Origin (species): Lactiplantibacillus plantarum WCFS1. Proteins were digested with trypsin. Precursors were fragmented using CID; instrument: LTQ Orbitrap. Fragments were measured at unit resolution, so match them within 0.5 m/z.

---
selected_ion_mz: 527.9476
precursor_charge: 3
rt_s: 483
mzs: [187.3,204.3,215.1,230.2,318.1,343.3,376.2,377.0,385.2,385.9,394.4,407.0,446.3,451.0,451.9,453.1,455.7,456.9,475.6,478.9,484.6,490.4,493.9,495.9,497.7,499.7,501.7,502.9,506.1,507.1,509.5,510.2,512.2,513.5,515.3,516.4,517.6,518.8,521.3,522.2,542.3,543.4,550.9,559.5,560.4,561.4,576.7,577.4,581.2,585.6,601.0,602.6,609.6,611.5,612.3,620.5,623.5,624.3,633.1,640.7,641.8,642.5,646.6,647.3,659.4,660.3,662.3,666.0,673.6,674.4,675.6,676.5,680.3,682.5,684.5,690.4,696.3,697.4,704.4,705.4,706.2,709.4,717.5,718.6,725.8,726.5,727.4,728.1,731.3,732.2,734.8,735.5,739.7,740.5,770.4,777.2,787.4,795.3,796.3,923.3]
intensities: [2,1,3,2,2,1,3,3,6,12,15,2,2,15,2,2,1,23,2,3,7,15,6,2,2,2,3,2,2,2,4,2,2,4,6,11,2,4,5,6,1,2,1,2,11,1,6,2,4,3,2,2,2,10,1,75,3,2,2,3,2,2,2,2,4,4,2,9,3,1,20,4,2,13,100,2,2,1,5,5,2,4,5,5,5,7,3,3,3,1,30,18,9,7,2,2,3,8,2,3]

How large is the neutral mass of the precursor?
1580.821 Da, the result of (m/z minus 1.00728) times 3.

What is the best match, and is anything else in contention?
ITKSSYDQVNKNGK (99%)

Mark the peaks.
215.1 (b2+), 318.1 (y3+), 394.4 (y7++), 456.9 (y12+++), 490.4 (y13+++), 560.4 (y5+), 561.4 (y5+ iso1), 611.5 (y11-H2O++), 620.5 (y11++), 659.4 (y6+), 675.6 (y12-H2O++), 684.5 (y12++), 734.8 (y13++), 787.4 (y7+), 795.3 (b7+), 796.3 (b7+ iso1)